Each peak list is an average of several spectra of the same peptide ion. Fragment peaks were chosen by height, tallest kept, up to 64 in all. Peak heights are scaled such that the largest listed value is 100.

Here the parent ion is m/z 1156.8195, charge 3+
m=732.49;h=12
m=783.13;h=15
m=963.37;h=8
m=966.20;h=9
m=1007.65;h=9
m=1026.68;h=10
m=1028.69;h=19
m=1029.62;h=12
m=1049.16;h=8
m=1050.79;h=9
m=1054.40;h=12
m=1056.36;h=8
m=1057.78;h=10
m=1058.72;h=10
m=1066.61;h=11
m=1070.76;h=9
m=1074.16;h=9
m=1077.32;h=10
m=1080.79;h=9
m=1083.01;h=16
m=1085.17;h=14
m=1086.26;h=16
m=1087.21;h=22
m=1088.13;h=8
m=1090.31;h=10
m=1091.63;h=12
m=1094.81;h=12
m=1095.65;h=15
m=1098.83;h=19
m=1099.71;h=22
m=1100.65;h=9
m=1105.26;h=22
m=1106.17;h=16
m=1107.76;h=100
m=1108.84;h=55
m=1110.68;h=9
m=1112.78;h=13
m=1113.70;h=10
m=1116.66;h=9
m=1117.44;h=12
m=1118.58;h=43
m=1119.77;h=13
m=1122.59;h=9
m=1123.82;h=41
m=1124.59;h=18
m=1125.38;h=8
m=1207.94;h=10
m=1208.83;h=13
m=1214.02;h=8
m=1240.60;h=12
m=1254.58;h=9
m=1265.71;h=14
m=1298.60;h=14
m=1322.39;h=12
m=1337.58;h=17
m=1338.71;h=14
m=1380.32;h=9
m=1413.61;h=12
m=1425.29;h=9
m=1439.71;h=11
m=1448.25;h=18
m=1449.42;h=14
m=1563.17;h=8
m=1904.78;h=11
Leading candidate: GVSTNDHDLDEDDMNMDNINESFKENVNEK (fairly confident)
Mods: none
Theoretical neutral mass: 3467.4365 Da
Bond coverage: 12 of 29
Matched peaks: 732.49 (y6), 783.13 (y13(2+)), 963.37 (y16(2+)), 1007.65 (y8), 1028.69 (y17(2+)), 1054.40 (b10), 1066.61 (b19(2+)), 1086.26 (y18(2+)), 1123.82 (b20(2+)), 1207.94 (y20(2+)), 1265.71 (y21(2+)), 1298.60 (b12), 1322.39 (y22(2+)), 1337.58 (y11), 1338.71 (y11 iso1), 1413.61 (b13), 1448.25 (y24(2+)), 1904.78 (b17)

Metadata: Taxon: Plasmodium falciparum. Fragmentation was done with CID. Low-resolution MS/MS; allow 0.5 m/z on fragment masses.